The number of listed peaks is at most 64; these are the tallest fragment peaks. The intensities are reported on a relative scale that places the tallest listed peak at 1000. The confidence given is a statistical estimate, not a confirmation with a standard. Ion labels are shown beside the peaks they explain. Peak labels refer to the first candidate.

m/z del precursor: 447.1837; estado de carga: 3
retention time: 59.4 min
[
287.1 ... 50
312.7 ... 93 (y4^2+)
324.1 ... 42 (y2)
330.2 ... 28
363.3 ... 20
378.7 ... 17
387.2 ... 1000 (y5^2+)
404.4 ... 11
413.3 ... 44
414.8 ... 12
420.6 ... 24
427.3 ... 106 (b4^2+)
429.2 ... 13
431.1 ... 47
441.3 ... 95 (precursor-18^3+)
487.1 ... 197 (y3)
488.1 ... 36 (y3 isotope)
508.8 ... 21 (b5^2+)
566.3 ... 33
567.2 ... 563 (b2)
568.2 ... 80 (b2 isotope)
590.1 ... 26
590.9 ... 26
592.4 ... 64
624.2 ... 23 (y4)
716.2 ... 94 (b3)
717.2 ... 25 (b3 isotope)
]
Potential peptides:
  (tmtpro)-FDC(mmts)HYC(mmts)R, probability 98%
Chemical formula: C50[13C]7H83N13[15N]2O14S4; Backbone bonds with an ion: 4 of 6; Source protein: Four and a half LIM domains protein 1 (FHL1, Q13642); Measured neutral mass: 1338.529 Da; Stretches of unproven order: F1-D2, C6-R7

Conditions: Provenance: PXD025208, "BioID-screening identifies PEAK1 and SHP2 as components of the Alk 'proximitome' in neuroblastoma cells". Sample source (organism): Homo sapiens. Experimental condition: strain: neuroblastoma cell line expressing inducible ALK-BirA*; material: cells; extract: streptavidin pull-down of biotinylated proteins. Digest: trypsin. Data were collected with CID fragmentation on Orbitrap Fusion Lumos. Fragments were measured at unit resolution, so match them within 0.5 m/z.